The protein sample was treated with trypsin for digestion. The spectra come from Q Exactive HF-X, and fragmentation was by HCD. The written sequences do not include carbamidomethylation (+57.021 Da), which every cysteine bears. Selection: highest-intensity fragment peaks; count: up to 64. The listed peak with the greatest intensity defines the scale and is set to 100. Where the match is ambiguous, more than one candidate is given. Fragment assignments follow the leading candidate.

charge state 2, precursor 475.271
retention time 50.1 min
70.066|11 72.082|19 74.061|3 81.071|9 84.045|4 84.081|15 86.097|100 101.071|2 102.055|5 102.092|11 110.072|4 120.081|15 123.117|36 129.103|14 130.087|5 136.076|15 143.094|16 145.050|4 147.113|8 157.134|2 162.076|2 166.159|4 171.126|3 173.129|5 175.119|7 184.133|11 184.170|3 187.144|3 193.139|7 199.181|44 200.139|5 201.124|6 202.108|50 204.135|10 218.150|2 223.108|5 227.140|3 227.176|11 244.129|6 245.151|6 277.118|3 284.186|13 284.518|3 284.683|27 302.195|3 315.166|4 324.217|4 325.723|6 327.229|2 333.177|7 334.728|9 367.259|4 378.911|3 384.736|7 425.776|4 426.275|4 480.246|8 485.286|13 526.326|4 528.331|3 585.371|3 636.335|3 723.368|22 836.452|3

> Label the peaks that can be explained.
147.11 -> y1+ +K | 204.14 -> y2+ +G | 333.18 -> y3+ +E | 480.25 -> y4+ +F | 636.34 -> y6+ +GV | 723.37 -> y7+ +S | 836.45 -> y8+ +L | 227.18 -> b2+ +IL | 129.10 -> y1-H2O+ | 130.09 -> y1-NH3+ | 315.17 -> y3-H2O+ | 199.18 -> a2+ | 244.13 -> internal SGV | 72.08 -> immonium V | 84.05 -> immonium E-H2O | 84.08 -> immonium K-NH3 | 86.10 -> immonium L/I | 102.06 -> immonium E | 120.08 -> immonium F

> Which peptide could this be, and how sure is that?
ILSGVFEGK (prob. 99%)

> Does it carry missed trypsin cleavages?
Count: 0.

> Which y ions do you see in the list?
y1, y2, y3, y4, y6, y7 and y8.

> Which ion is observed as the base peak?
m/z 86.097, ion immonium L/I, the immonium ion of leucine or isoleucine.

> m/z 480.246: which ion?
The annotation at m/z 480.246 is y4+, which stands for the last 4 residues (FEGK), charge 1+.